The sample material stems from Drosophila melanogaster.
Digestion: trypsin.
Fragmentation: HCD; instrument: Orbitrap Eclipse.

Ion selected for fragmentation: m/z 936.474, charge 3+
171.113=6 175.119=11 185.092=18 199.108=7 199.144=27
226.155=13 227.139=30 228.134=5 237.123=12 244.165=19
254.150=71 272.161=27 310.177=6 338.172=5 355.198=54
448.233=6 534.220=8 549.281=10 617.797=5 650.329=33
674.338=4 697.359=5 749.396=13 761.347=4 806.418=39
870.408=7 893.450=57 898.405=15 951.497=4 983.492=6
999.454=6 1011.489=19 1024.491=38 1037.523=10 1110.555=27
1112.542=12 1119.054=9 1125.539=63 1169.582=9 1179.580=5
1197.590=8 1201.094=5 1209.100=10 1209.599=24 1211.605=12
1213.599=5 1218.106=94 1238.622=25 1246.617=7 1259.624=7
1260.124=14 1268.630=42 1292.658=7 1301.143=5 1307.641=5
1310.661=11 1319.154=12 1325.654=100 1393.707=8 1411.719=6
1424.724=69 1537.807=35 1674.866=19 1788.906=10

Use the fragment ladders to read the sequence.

The neutral mass is 2806.400 Da for the 3+ precursor at m/z 936.474.

The y series is read from the C-terminus and starts from water plus a proton (19.018):
y1 175.119: +156.101 = R
y3 448.233: +273.114 = a gap, perhaps C(+57.02) + L/I, or S + W
y4 549.281: +101.048 = T
y5 650.329: +101.048 = T
y6 749.396: +99.067 = V
y7 806.418: +57.022 = G
y8 893.450: +87.032 = S
y9 1024.491: +131.041 = M
y10 1125.539: +101.048 = T
y11 1238.622: +113.083 = L/I
y12 1325.654: +87.032 = S
y13 1424.724: +99.070 = V
y14 1537.807: +113.083 = L/I
y15 1674.866: +137.059 = H
y16 1788.906: +114.040 = N
From the end of the y ladder to the whole peptide (MH+): 1018.50 = an unread stretch

b ladder, starting at 1.007 for a proton, read from the N-terminus:
b1 171.113: +170.106 = L/I with the terminal +57.02
b2 272.161: +101.048 = T

Joining the ladders at b 272.161 and y 1788.906: 747.35 = an unread stretch

Sequence with mass gaps: [Carbamidomethyl]-LT(747.35 Da)NHLVSLTMSGVTT(273.114 Da)R. Read L as L or I.

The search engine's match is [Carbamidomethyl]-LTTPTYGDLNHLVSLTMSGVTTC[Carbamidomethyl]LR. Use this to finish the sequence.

747.35: TPTYGDL, 747.344 by calculation
273.114: C[Carbamidomethyl]L, 273.115 by calculation
Whole peptide: calculated 2806.399 Da, measured 2806.400.

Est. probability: 0.90
Explained peaks:
- 1325.654: y12
- 1218.106: y22^2
- 254.150: b2-18
- 1424.724: y13
- 1125.539: y10
- 893.450: y8
- 355.198: b3-18
- 1268.630: y23^2
- 806.418: y7
- 1024.491: y9
- 1537.807: y14
- 650.329: y5
- 272.161: b2
- 1238.622: y11
- 1209.599: y22-17^2
- 1674.866: y15
- 244.165: a2
- 1260.124: y23-17^2
- 749.396: y6
- 1319.154: y24^2
- 175.119: y1
- 549.281: y4
- 1209.100: y22-18^2
- 1788.906: y16
- 1037.523: y19^2
- 1169.582: y21^2
- 1119.054: y20^2
- 534.220: int. PTYGD
- 1259.624: y23-18^2
- 199.108: int. TP
- 448.233: y3
- 171.113: b1
- 228.134: int. LN
- 1307.641: y12-18
- 951.497: y17^2